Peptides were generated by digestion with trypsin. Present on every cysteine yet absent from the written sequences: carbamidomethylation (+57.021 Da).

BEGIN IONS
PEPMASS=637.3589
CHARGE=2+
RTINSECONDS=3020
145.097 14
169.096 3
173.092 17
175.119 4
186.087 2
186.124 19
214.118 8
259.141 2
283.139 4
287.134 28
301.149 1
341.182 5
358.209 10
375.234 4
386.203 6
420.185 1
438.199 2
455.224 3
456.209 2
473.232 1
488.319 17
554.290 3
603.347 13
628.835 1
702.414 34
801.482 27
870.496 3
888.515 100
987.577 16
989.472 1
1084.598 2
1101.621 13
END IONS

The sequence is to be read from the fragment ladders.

Converting the precursor at m/z 637.3589 (2+) to neutral mass gives 1272.703 Da.

y ladder from the C-terminus, baseline water + proton = 19.018:
y1 175.119: +156.101 = R
y3 375.234: +200.115 = a gap consistent with L/I + S, or T + V
y4 488.319: +113.085 = L/I
y5 603.347: +115.028 = D
y6 702.414: +99.067 = V
y7 801.482: +99.068 = V
y8 888.515: +87.033 = S
y9 987.577: +99.062 = V
y10 1101.621: +114.044 = N
Between the last y ion and the whole peptide (MH+): 172.09 = a gap consistent with A + T

Starting from a proton (1.007), the b series reads from the N-terminus:
b2 173.092: +172.085 = a gap consistent with A + T
b3 287.134: +114.042 = N
b4 386.203: +99.069 = V
b5 473.232: +87.029 = S

Sequence with mass gaps: <172.085>NVSVVDL<200.115>R. Each L may be isoleucine.

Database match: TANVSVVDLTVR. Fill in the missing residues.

Gap 172.085 -> TA (172.085)
Gap 200.115 -> TV (200.116)
Peptide mass: 1272.704 Da (calculated).

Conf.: 0.99
Assigned peaks: {"y1": 175.119, "y3": 375.234, "y4": 488.319, "y5": 603.347, "y6": 702.414, "y7": 801.482, "y8": 888.515, "y9": 987.577, "y10": 1101.621, "b2": 173.092, "b3": 287.134, "b4": 386.203, "b5": 473.232, "y3-NH3": 358.209, "y8-H2O": 870.496, "y10-NH3": 1084.598, "b5-H2O": 455.224, "b5-NH3": 456.209, "b6-H2O": 554.290, "a2": 145.097, "a3": 259.141, "int AN": 186.087, "int NV-CO": 186.124, "int NV": 214.118, "int NVS-H2O": 283.139, "int NVS": 301.149}